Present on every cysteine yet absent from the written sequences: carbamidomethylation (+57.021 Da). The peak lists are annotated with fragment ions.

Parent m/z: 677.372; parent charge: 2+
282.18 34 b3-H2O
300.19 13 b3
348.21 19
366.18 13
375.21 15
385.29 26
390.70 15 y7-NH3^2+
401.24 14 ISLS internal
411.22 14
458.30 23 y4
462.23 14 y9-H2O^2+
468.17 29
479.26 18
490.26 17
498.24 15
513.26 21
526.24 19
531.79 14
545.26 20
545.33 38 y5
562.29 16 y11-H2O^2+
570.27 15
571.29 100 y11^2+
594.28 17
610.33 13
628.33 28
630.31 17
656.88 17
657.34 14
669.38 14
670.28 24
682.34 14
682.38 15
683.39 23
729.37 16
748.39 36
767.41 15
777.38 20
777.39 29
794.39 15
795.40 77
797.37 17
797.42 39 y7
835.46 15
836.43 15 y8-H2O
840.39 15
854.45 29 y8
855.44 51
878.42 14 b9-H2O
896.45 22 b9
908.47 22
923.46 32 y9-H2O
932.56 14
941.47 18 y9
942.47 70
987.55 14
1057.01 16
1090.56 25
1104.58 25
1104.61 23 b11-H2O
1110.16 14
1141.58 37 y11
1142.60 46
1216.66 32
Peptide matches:
1. VISLSGDHSIIGR, probability 99%
Modifications: none
Molecular formula: C58H100N18O19
Monoisotopic mass: 1352.7412 Da
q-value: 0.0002
Precursor neutral mass: 1352.729 Da

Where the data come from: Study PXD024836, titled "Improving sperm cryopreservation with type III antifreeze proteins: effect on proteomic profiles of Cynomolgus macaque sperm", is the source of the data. The sample: organism: Macaca fascicularis; material: sperm. Digestion of the proteins employed trypsin. Instrument = timsTOF Pro.